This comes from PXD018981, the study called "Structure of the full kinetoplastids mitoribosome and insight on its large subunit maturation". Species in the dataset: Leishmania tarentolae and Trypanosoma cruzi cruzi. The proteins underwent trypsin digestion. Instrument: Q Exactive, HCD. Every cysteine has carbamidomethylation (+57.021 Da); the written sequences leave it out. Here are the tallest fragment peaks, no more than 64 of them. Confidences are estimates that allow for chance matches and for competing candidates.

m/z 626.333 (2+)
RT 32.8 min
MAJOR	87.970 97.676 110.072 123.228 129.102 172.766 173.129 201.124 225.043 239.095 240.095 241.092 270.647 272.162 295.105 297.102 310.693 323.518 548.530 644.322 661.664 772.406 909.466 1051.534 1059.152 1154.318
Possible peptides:
- TVAAHKGEWPR (confident, 99%)
Molecular formula: C56H86N18O15 | Theoretical neutral mass: 1250.6520 Da | Cleavages seen: 5 of 10 | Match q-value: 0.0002 | Protein match: Uncharacterized protein (LtaPh_3510900, A0A640KU04) | Measured neutral mass: 1250.651 Da | Order taken from the database: T1-V2, G7-R11
Peaks accounted for:
mz,ion
644.322,y5
772.406,y6
909.466,y7
1051.534,y9
201.124,b2
272.162,b3
173.129,a2
110.072,immonium H